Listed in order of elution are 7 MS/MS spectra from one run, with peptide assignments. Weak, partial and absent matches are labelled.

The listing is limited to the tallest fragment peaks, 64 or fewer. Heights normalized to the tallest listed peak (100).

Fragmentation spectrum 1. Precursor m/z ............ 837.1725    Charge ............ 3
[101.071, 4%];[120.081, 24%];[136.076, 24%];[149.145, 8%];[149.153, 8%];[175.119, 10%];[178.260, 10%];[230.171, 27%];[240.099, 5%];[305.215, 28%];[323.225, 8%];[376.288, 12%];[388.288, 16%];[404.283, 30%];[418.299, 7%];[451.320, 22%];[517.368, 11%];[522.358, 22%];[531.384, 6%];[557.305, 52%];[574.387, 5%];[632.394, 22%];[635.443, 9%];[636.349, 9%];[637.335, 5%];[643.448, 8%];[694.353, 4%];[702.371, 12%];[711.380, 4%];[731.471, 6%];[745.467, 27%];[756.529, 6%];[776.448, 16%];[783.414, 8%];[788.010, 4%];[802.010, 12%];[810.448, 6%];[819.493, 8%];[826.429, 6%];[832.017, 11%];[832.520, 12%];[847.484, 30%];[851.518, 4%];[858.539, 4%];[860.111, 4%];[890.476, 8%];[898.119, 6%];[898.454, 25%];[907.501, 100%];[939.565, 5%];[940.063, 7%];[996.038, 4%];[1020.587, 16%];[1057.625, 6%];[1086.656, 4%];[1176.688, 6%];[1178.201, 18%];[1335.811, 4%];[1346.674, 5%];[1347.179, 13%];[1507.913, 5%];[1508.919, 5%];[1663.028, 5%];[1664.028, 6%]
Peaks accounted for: 175.119 = y1 | 557.305 = y5 | 711.380 = y7 | 810.448 = y8 | 907.501 = y9 | 1020.587 = y10 | 1663.028 = y13 | 832.017 = y13++ | 939.565 = y16++ | 404.283 = b1 | 517.368 = b2 | 632.394 = b3 | 776.448 = b5 | 847.484 = b6 | 1057.625 = b8 | 745.467 = b9++ | 802.010 = b10++ | 636.349 = y6-H2O | 637.335 = y6-NH3 | 694.353 = y7-NH3 | 890.476 = y9-NH3 | 376.288 = a1 | 819.493 = a6 | 643.448 = internal PIK[+304.2071] | 756.529 = internal PIK[+304.2071]I | 305.215 = whole tag | 832.520 = y13++ M+1 | 940.063 = y16++ M+1 | 1664.028 = y13 M+1
Interpretation: [+304.2071]-VLDSGAPIK[+304.2071]IPVGPE[-18.0106]TLGR
ID confidence: 45%
Other contenders: [+304.2071]-VLDSGAPIK[+304.2071]IPVGPET[-18.0106]LGR (confidence 40%)
Localization is not certain.

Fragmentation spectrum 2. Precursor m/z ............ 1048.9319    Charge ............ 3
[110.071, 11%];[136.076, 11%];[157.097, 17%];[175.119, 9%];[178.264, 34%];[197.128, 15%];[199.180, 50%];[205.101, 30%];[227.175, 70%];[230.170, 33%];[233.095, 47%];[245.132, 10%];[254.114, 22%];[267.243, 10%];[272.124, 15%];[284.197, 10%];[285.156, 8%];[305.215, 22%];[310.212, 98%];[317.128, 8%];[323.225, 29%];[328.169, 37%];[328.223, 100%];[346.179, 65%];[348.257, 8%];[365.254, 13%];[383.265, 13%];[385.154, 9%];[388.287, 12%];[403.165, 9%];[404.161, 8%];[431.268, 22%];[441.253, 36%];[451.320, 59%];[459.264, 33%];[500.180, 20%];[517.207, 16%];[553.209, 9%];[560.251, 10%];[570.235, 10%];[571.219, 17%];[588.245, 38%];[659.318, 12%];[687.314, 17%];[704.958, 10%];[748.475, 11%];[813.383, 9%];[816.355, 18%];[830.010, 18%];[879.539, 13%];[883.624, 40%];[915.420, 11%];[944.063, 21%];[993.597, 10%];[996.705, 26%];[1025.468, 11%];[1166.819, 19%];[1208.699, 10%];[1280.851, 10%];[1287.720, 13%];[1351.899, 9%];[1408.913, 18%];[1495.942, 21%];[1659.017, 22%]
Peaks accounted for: 451.320 = y1 | 883.624 = y2 | 996.705 = y3 | 1166.819 = y5 | 1280.851 = y6 | 1351.899 = y7 | 1408.913 = y8 | 704.958 = y8++ | 1495.942 = y9 | 748.475 = y9++ | 1659.017 = y10 | 830.010 = y10++ | 879.539 = y11++ | 944.063 = y12++ | 993.597 = y13++ | 227.175 = b2 | 328.223 = b3 | 459.264 = b4 | 310.212 = b3-H2O | 441.253 = b4-H2O | 199.180 = a2 | 431.268 = a4 | 205.101 = internal TM-CO | 233.095 = internal TM | 245.132 = internal ML | 254.114 = internal PSS-H2O | 272.124 = internal PSS | 284.197 = internal GIL | 285.156 = internal NAV | 317.128 = internal MNA | 328.169 = internal ITM-H2O | 346.179 = internal ITM | 403.165 = internal PSSM | 404.161 = internal SMNA | 517.207 = internal PSSMN | 588.245 = internal PSSMNA | 136.076 = Imm-Y | 305.215 = whole tag
Interpretation: IITMLPSSMNAVEVYSGANGILK[+304.2071]K[+304.2071]
ID confidence: 99%

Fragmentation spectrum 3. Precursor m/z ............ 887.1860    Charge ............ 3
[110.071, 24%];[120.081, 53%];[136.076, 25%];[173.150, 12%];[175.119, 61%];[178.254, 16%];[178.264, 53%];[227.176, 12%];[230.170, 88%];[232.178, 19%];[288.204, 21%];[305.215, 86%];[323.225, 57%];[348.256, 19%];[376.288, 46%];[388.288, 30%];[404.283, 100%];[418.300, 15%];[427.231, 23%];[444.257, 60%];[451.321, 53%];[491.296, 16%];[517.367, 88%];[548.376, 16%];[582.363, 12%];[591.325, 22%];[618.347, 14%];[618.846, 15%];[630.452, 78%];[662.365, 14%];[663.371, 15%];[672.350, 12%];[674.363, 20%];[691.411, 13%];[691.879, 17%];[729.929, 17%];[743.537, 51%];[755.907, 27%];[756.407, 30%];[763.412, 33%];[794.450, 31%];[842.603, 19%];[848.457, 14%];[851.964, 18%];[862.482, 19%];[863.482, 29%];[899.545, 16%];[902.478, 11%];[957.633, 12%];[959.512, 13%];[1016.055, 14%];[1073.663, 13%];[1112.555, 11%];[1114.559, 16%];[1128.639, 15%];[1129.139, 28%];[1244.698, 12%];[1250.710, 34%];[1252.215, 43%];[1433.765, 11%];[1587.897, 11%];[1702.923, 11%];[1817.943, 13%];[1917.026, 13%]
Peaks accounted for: 175.119 = y1 | 444.257 = y4 | 591.325 = y5 | 662.365 = y6 | 763.412 = y7 | 862.482 = y8 | 404.283 = b1 | 517.367 = b2 | 630.452 = b3 | 743.537 = b4 | 842.603 = b5 | 957.633 = b6 | 427.231 = y4-NH3 | 376.288 = a1 | 120.081 = Imm-F | 136.076 = Imm-Y | 305.215 = whole tag | 663.371 = y6 M+1 | 863.482 = y8 M+1
Interpretation: [+304.2071]-VLLLVDDEYK[+304.2071]VTAFPATR as its M+1 isotope
ID confidence: 99%

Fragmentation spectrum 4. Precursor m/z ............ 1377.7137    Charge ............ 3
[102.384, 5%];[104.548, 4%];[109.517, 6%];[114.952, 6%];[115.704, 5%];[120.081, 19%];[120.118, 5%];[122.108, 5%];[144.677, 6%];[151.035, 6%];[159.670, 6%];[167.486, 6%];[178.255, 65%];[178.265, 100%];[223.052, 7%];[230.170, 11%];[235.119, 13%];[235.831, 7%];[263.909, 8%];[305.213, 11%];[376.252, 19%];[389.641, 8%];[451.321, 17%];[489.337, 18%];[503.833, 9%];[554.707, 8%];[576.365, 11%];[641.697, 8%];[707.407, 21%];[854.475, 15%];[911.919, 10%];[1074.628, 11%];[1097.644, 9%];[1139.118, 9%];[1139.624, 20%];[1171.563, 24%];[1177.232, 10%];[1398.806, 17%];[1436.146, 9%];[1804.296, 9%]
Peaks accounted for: 451.321 = y1 | 1074.628 = y8 | 1398.806 = y11 | 1139.118 = y19++ | 376.252 = b1 | 489.337 = b2 | 576.365 = b3 | 707.407 = b4 | 854.475 = b5 | 1171.563 = b8 | 120.081 = Imm-F | 305.213 = whole tag | 1139.624 = y19++ M+1
Interpretation: [+304.2071]-ALSMFSDDFGSFMLPHSEPLAFPARPGGQGNIK[+304.2071] as its M+1 isotope
ID confidence: 90%

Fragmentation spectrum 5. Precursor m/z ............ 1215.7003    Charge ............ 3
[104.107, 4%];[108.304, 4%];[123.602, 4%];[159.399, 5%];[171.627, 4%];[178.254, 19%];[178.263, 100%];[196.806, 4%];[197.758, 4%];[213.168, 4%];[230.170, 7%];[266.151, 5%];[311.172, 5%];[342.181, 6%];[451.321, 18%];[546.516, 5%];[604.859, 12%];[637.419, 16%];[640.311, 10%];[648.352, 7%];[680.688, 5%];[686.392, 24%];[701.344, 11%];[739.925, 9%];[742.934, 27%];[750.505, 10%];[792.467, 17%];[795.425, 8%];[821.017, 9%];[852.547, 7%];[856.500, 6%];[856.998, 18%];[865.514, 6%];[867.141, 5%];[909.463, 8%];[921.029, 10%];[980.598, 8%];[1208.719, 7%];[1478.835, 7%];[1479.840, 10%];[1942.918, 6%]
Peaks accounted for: 451.321 = y1 | 637.419 = y3 | 750.505 = y4 | 1478.835 = y10 | 739.925 = y10++ | 852.547 = b2 | 980.598 = b3 | 1208.719 = b5 | 604.859 = b5++ | 686.392 = b6++ | 742.934 = b7++ | 792.467 = b8++ | 856.500 = b9++ | 342.181 = internal PPF | 856.998 = b9++ M+1 | 1479.840 = y10 M+1
Interpretation: [+304.2071]-K[+304.2071]DQVEYLVQQNVIPPFC[+57.0215]NLLSVK[+304.2071] as its M+1 isotope
ID confidence: 95%

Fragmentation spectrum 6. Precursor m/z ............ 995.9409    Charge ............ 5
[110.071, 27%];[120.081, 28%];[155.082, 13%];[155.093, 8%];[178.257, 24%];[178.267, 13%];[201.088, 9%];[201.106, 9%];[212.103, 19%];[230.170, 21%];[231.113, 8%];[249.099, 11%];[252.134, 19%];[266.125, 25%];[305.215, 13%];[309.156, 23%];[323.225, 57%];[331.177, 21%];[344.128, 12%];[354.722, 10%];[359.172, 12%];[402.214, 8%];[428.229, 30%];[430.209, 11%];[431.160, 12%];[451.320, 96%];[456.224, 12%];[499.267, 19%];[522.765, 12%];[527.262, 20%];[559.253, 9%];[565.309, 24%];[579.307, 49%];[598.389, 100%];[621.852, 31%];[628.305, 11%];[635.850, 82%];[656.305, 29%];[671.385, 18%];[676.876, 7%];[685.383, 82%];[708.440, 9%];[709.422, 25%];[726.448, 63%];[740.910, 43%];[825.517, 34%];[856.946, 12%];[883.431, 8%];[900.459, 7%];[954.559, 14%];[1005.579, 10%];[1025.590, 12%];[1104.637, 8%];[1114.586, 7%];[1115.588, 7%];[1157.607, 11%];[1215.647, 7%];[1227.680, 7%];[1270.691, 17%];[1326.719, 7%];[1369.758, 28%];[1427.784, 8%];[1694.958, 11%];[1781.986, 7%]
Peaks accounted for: 451.320 = y1 | 598.389 = y2 | 726.448 = y3 | 825.517 = y4 | 954.559 = y5 | 1025.590 = y6 | 740.910 = y11++ | 1114.586 = y18++ | 522.765 = b6++ | 1157.607 = b7 | 579.307 = b7++ | 1270.691 = b8 | 635.850 = b8++ | 1369.758 = b9 | 685.383 = b9++ | 856.946 = b12++ | 900.459 = b13++ | 708.440 = y3-H2O | 709.422 = y3-NH3 | 676.876 = b9-NH3++ | 155.082 = internal PG | 201.088 = internal AE | 212.103 = internal PGG | 252.134 = internal PPG | 309.156 = internal PPGG | 344.128 = internal PMD | 359.172 = internal PGGF | 430.209 = internal PGGFA | 431.160 = internal PMDS | 456.224 = internal PPGGF | 527.262 = internal PPGGFA | 559.253 = internal PGGFAE | 110.071 = Imm-H | 120.081 = Imm-F | 305.215 = whole tag
Interpretation: [+304.2071]-HQQQSMLLVPMDSPGITVIRPLSVFGLEDPPGGFAEVQFK[+304.2071] as its M+2 isotope
ID confidence: 90%

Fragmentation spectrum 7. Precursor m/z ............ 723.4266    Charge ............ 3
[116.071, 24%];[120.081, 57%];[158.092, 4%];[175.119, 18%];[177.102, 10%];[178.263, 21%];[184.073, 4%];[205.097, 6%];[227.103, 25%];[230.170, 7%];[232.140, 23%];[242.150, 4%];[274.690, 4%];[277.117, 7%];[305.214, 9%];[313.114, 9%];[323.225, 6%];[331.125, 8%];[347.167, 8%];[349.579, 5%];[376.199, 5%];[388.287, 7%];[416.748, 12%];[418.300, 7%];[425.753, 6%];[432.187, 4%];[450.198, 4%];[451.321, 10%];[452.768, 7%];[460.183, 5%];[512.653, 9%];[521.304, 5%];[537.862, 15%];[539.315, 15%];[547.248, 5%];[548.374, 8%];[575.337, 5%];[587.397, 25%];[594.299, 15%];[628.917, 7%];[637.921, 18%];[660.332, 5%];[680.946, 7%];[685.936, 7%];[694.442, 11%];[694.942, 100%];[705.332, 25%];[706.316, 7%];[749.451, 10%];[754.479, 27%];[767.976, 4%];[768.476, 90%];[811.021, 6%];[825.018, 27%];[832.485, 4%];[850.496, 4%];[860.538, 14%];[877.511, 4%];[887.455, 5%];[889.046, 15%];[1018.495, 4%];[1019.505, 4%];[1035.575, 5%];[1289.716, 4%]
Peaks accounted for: 116.071 = y1 | 418.300 = b1 | 537.862 = b4++ | 587.397 = b5++ | 637.921 = b6++ | 694.942 = b7++ | 768.476 = b8++ | 825.018 = b9++ | 860.538 = b10++ | 889.046 = b11++ | 227.103 = y2-H2O | 628.917 = b6-H2O++ | 685.936 = b7-H2O++ | 177.102 = internal GF-CO | 205.097 = internal GF | 242.150 = internal LAG | 277.117 = internal FE | 120.081 = Imm-F | 305.214 = whole tag
Interpretation: [+304.2071]-LK[+304.2071]E[-18.0106]IVTNFLAGFEP
ID confidence: 85%

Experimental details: The sample analysed here came from Mus musculus. Sample details: material: heart. Digestion: trypsin. These are HCD spectra acquired on Orbitrap Fusion Lumos.